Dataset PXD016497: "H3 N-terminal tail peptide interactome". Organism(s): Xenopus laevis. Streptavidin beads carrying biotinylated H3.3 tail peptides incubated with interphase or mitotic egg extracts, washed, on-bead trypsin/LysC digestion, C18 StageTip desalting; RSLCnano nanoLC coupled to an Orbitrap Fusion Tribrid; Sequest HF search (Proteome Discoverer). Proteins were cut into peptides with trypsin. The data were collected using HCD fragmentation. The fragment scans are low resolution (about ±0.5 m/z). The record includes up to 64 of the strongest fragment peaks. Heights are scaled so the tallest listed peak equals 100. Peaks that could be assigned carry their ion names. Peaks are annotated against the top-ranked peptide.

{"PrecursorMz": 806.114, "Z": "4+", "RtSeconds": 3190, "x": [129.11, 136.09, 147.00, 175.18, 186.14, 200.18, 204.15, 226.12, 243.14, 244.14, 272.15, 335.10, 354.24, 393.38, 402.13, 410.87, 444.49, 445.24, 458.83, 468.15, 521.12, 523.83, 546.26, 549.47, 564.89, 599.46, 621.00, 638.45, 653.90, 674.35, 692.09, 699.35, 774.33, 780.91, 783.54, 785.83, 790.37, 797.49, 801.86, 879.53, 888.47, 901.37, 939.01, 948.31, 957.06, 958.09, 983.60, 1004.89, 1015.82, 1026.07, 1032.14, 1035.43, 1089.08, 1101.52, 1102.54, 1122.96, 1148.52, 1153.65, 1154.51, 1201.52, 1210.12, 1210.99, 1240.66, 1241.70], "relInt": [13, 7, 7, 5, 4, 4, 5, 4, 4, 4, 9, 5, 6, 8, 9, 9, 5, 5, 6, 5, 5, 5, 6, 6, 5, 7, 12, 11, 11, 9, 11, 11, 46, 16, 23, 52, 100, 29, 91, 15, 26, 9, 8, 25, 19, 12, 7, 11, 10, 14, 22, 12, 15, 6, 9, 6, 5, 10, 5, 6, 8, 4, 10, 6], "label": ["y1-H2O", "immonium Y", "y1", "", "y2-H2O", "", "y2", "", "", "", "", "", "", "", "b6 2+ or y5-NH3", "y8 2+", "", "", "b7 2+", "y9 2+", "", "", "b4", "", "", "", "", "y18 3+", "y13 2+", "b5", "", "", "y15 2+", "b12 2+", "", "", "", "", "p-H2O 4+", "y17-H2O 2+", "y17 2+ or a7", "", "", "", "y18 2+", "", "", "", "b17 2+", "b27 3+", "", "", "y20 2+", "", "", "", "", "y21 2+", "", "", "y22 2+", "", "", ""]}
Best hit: M(ox)RLEKEIETYHNLLEGGQEDFESSGAGK with a calcium ion in place of two protons (+37.947 Da); the site is not settled
How sure: 0.90
Other candidates: none